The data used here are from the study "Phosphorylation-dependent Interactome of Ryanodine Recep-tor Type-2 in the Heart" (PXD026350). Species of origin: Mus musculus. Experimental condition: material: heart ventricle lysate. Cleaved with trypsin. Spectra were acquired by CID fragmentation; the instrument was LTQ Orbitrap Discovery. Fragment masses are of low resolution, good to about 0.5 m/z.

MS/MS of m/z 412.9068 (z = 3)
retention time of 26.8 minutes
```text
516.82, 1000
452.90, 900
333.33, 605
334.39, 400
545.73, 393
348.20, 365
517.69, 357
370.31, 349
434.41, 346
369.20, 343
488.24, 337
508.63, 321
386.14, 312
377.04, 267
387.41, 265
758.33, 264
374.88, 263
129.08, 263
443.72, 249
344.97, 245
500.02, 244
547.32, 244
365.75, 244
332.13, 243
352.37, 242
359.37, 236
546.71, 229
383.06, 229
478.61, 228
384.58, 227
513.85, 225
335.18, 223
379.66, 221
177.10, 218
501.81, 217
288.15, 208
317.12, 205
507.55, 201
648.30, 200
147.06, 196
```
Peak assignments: 147.06 is y1; 434.41 is y4; 547.32 is y5; 648.30 is y6; 516.82 is y10²⁺; 488.24 is b9²⁺; 545.73 is b10²⁺; 177.10 is a1; 333.33 is y3 or b2; 452.90 is y9²⁺ or b8²⁺
First choice: [Carbamidomethyl]-FKGKATLTADK - likely